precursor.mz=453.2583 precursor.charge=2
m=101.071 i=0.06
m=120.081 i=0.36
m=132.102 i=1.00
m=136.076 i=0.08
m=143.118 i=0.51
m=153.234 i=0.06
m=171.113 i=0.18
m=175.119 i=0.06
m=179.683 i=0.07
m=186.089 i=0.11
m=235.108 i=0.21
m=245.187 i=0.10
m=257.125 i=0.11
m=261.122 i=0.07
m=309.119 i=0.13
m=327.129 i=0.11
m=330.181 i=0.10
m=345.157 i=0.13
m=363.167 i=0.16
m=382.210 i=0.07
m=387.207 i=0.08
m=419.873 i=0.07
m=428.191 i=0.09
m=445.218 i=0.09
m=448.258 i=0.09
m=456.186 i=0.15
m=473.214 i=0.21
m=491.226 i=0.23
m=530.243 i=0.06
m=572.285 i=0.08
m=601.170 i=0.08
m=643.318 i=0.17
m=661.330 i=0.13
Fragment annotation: [(132.102, "y1 +L"), (245.187, "y2 +I"), (186.089, "b2 +QG"), (257.125, "b3 +A"), (491.226, "b5 +SF"), (661.330, "b7 +LG"), (327.129, "b4-NH3"), (473.214, "b5-H2O"), (643.318, "b7-H2O"), (101.071, "a1"), (143.118, "internal LG-CO"), (171.113, "internal LG"), (235.108, "internal SF"), (363.167, "internal GASF"), (120.081, "immonium F")]
Sequence: QGASFLGIL
How sure: low
Competing matches: QGASFIGIL (low)

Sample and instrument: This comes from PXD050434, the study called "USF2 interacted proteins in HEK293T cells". This one is from Homo sapiens. Experimental condition: strain: HEK293T; material: cells; genotype: overexpression of GFP-USF2; treatment: GFP-Trap pull-down (bait GFP-USF2); extract: GFP-Trap eluate. Enzyme used for proteolysis: trypsin. Acquisition details: instrument Orbitrap Exploris 240, fragmentation HCD.